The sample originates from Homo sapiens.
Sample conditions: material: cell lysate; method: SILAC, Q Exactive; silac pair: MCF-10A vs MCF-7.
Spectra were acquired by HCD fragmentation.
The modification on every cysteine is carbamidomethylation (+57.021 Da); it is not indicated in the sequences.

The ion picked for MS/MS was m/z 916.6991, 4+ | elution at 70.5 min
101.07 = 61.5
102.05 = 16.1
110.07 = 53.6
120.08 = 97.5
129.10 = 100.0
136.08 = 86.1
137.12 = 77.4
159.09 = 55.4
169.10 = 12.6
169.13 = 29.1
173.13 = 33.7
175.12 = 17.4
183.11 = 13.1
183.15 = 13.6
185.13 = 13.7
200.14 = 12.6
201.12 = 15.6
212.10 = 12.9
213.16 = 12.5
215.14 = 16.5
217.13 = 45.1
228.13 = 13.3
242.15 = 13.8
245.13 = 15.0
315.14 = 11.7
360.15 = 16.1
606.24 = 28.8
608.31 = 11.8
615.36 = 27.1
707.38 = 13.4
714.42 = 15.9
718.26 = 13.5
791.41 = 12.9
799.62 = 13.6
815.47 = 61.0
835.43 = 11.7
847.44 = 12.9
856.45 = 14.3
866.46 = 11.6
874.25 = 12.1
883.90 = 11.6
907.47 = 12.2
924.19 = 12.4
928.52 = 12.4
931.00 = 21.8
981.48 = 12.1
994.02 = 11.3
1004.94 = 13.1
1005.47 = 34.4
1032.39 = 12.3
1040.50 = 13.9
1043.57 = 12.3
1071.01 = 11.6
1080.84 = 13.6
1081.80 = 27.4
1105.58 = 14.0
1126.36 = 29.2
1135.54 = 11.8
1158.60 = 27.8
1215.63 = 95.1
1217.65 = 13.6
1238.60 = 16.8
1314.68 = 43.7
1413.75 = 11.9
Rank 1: PFDQDDWGAWQKFTASAGIQVVGDDLTVTNPKR picked at isotope +1 (confidence 0.90)
Bonds covered: 15 of 32
Order not fixed by the main ion series: P1-F2, Q4-D6, W7-A9, W10-A17, I19-Q20, D25-L26, T29-K32
Fragment annotation:
m/z 101.07: immonium Q
m/z 120.08: immonium F
m/z 159.09: immonium W
m/z 175.12: y1
m/z 217.13: a2
m/z 242.15: int AGI
m/z 245.13: b2
m/z 315.14: int WGA
m/z 360.15: b3
m/z 608.31: y11^2
m/z 615.36: y5
m/z 707.38: y13^2
m/z 714.42: y6
m/z 718.26: b6
m/z 815.47: y7
m/z 856.45: y16^2
m/z 1004.94: b18^2
m/z 1032.39: b9
m/z 1043.57: y9
m/z 1158.60: y10
m/z 1215.63: y11
m/z 1314.68: y12
m/z 1413.75: y13